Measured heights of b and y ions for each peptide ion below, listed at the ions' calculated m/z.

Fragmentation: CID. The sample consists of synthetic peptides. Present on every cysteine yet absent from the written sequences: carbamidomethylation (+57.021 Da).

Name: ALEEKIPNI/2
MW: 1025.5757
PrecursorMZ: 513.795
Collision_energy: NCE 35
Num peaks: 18
185.128 27 b2
246.145 4 y2
314.171 8 b3
342.700 2 b6++
343.198 100 y3
391.226 2 b7++
421.735 39 y7++
443.214 9 b4
448.248 38 b8++
456.282 8 y4
478.277 11 y8++
571.309 16 b5
584.377 17 y5
684.393 98 b6
713.419 38 y6
781.445 5 b7
842.462 81 y7
895.488 13 b8

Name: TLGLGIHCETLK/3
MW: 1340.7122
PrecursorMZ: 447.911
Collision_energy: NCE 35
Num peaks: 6
215.139 7 b2
442.266 2 b5
479.245 2 y8++
535.787 4 y9++
564.298 100 y10++
620.840 3 y11++

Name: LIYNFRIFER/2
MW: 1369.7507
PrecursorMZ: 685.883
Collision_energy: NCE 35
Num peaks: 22
227.175 9 b2
304.162 6 y2
390.239 3 b3
434.245 12 y6++
451.230 20 y3
460.771 2 b7++
491.267 7 y7++
504.282 3 b4
534.305 2 b8++
564.314 67 y4
572.799 39 y8++
598.827 4 b9++
629.341 14 y9++
651.350 6 b5
720.415 3 y5
807.451 32 b6
867.484 4 y6
920.535 11 b7
981.526 3 y7
1067.604 16 b8
1144.590 5 y8
1196.646 100 b9

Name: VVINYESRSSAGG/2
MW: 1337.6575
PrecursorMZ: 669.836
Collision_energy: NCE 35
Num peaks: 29
199.144 6 b2
204.098 5 y3
267.635 5 y6++
291.130 3 y4
312.228 7 b3
378.162 10 y5
426.271 14 b4
457.204 1 y9++
481.259 15 b8++
514.226 5 y10++
524.775 18 b9++
534.263 15 y6
568.291 15 b10++
570.768 68 y11++
589.334 30 b5
603.809 64 b11++
620.302 8 y12++
621.295 34 y7
632.320 100 b12++
718.377 11 b6
750.338 47 y8
805.409 3 b7
913.401 26 y9
961.510 31 b8
1027.444 48 y10
1048.542 17 b9
1135.574 40 b10
1140.528 36 y11
1206.611 3 b11

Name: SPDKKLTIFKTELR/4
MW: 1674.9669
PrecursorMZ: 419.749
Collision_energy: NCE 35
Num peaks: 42
175.119 5 y1
185.092 14 b2
186.108 2 b5+++
257.485 1 b7+++
259.650 12 y4++
265.157 1 y6+++
278.658 4 b5++
288.203 41 y2
295.180 2 b8+++
300.119 26 b3
302.852 1 y7+++
323.698 4 y5++
335.200 20 b6++
336.534 9 y8+++
344.203 5 b9+++
374.229 11 y9+++
385.724 11 b7++
386.901 14 b10+++
397.232 16 y6++
428.214 8 b4
442.266 5 b8++
453.774 51 y7++
459.626 100 y11+++
463.598 5 b12+++
497.968 55 y12+++
501.292 12 b13+++
504.298 55 y8++
515.800 11 b9++
518.293 27 y4
530.319 60 y13+++
556.309 18 b5
560.840 11 y9++
579.848 46 b10++
624.887 12 y10++
630.372 2 b11++
646.388 8 y5
669.393 2 b6
688.935 2 y11++
793.457 5 y6
794.975 1 y13++
883.525 1 b8
1030.593 2 b9

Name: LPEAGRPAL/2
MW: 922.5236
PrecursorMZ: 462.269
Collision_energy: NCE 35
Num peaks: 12
211.144 5 b2
300.192 3 y3
340.187 5 b3
396.722 8 b8++
405.727 100 y8++
411.224 3 b4
513.314 8 y5
584.352 10 y6
624.346 2 b6
713.394 16 y7
792.436 1 b8
810.447 3 y8

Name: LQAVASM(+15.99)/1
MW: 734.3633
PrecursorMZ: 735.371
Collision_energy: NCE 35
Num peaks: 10
242.150 31 b2
253.085 23 y2
313.187 60 b3
324.122 49 y3
412.255 78 b4
423.191 46 y4
483.293 100 b5
494.228 86 y5
570.325 72 b6
622.286 4 y6